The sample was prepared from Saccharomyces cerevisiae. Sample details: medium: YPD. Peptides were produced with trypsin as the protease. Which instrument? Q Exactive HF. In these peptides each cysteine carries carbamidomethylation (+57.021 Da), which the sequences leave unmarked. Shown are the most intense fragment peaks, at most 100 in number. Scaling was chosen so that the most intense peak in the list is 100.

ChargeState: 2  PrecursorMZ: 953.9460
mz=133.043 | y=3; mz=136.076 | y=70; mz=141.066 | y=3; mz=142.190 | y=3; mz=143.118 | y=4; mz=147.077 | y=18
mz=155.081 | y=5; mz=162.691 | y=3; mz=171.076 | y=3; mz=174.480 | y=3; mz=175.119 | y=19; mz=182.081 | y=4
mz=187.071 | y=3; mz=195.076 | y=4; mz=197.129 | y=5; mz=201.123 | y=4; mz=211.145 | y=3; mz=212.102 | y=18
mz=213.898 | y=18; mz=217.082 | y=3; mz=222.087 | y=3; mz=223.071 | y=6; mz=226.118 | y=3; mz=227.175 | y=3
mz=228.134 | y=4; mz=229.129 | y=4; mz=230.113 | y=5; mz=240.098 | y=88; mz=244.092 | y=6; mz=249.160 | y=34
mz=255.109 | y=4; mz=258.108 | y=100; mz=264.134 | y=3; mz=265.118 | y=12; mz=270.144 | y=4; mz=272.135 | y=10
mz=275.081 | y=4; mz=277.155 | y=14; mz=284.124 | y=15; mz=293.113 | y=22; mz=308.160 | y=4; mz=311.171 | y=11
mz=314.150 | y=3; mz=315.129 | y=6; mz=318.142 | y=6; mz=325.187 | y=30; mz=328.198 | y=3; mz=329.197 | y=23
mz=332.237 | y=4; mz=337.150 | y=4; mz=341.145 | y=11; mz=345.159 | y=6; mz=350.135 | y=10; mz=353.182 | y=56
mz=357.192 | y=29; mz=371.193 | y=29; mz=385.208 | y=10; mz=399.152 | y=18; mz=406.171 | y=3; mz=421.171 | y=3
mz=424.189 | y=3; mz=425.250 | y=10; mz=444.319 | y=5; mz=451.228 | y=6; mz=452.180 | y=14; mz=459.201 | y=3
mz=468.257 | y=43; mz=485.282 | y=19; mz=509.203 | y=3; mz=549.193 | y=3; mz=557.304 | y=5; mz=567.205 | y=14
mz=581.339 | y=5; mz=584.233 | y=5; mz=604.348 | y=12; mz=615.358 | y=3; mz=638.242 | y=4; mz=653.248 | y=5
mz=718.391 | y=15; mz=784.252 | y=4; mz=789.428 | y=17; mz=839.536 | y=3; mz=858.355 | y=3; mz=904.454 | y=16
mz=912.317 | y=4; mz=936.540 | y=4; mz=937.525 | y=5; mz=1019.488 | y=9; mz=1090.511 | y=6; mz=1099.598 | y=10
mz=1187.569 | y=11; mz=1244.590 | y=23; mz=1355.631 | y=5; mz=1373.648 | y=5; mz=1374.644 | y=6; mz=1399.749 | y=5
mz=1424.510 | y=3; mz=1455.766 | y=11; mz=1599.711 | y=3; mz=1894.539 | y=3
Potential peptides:
1. EQLYEGPADDANCIAIK - very strong
Calculated monoisotopic mass: 1905.8778 Da
Precursor error: -0.2 ppm
Bond coverage: 12 of 16
Source protein: Elongation factor 2 (EFT1, P32324)
Taxon: Saccharomyces cerevisiae
Stretches of unproven order: E1-Q2, I14-K17
Fragment ions: [(133.043, "immonium C(cam)"), (136.076, "immonium Y"), (155.081, "internal GP"), (187.071, "internal EG"), (226.118, "internal GPA"), (230.113, "a2"), (240.098, "b2-H2O"), (249.160, "internal LY-CO"), (258.108, "b2"), (265.118, "internal YE-CO"), (275.081, "internal NC"), (277.155, "internal LY"), (284.124, "internal EGP"), (293.113, "internal YE"), (341.145, "internal GPAD"), (345.159, "internal CIA"), (350.135, "internal YEG"), (353.182, "b3-H2O"), (371.193, "b3"), (399.152, "internal PADD"), (444.319, "y4"), (459.201, "internal ANCI"), (584.233, "internal PADDAN"), (604.348, "y5"), (718.391, "y6"), (789.428, "y7"), (904.454, "y8"), (1019.488, "y9"), (1090.511, "y10"), (1187.569, "y11"), (1244.590, "y12"), (1355.631, "y13-H2O"), (1373.648, "y13"), (1374.644, "y13 M+1")]